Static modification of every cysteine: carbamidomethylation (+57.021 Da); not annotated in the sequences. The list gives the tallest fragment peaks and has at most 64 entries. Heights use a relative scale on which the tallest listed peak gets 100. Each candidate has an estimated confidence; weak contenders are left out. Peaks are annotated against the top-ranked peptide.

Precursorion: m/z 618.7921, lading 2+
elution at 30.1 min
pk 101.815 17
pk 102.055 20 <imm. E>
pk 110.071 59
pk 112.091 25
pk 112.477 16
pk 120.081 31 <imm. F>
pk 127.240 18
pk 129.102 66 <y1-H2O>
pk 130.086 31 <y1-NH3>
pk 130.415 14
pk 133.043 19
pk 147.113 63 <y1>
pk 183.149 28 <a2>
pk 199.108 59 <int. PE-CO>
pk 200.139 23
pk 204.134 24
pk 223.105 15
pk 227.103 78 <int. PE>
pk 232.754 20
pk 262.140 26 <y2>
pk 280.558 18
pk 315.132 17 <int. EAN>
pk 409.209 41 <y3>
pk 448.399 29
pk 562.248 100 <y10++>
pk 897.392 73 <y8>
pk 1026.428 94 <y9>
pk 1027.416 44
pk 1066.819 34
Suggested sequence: LPEANSSEFDK
Estimated confidence: firm
Monoisotopic mass: 1235.5670 Da
Mass error: +2.1 ppm
Share of listed intensity explained: 66%
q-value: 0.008
Source protein: CTP synthase (pyrG, S5ZJN6)
Location: 413-423

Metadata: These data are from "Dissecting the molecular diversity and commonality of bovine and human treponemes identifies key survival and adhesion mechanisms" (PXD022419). Sample details: organism: Treponema pedis; material: cell pellet. Proteolysis was carried out with trypsin. Instrument for these spectra: Q Exactive.